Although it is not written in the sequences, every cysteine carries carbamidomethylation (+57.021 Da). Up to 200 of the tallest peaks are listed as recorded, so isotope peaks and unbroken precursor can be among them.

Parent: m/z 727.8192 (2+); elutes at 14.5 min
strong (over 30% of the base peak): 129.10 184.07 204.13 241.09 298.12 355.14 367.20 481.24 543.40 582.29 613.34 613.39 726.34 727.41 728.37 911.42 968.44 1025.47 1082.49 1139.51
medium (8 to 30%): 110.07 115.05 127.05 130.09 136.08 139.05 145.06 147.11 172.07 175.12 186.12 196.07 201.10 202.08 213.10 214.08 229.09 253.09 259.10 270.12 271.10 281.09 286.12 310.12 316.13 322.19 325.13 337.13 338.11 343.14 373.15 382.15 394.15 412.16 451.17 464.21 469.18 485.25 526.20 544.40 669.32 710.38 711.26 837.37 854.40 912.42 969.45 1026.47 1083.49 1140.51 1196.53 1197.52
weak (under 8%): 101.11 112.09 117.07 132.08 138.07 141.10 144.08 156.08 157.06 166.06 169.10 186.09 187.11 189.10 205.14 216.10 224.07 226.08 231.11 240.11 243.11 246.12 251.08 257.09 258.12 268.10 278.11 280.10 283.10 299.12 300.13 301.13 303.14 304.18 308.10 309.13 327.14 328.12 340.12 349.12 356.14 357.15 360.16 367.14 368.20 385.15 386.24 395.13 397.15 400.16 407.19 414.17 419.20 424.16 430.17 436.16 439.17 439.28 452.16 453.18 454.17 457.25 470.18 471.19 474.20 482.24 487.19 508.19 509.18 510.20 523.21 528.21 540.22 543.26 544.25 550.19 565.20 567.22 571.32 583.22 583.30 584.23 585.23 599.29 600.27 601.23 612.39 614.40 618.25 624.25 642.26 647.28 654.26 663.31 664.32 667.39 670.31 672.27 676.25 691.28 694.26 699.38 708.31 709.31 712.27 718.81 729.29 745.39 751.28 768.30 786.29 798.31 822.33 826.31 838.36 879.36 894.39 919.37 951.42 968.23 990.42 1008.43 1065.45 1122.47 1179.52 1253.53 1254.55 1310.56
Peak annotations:
- 175.12: y1 +R
- 854.40: y8
- 911.42: y9 +G
- 968.44: y10 +G
- 1025.47: y11 +G
- 1082.49: y12 +G
- 1139.51: y13 +G
- 1196.53: y14 +G
- 172.07: b2 +(carb)-GA
- 259.10: b3 +S
- 316.13: b4 +G
- 373.15: b5 +G
- 430.17: b6 +G
- 487.19: b7 +G
- 601.23: b9 +GG
- 837.37: y8-NH3
- 894.39: y9-NH3
- 951.42: y10-NH3
- 241.09: b3-H2O
- 298.12: b4-H2O
- 355.14: b5-H2O
- 412.16: b6-H2O
- 469.18: b7-H2O
- 526.20: b8-H2O
- 583.22: b9-H2O
- 144.08: a2
- 231.11: a3
- 718.81: precursor-H2O++
- 184.07: int SGG-H2O
- 202.08: int SGG
- 216.10: int ASG
- 229.09: int GGGG
- 112.09: imm R-NH3
- 299.12: b4-H2O 13C
- 356.14: b5-H2O 13C
- 470.18: b7-H2O 13C
- 912.42: y9 13C
- 969.45: y10 13C
- 1026.47: y11 13C
- 1083.49: y12 13C
- 1140.51: y13 13C
- 1197.52: y14 13C
Suggested sequence: (carb)-GASGGGGGGGSPPPEDR (firm)
Modifications: carbamylation on the N-terminus
Chemical formula: C56H87N21O25
Calculated monoisotopic mass: 1453.6182 Da
Mass error: +3.9 ppm
Backbone bonds with an ion: 9 of 16
Measured neutral mass: 1453.624 Da

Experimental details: The sample analysed here came from Homo sapiens. Experimental condition: material: cell line; strain: CAOV3. Spectra were acquired by HCD fragmentation.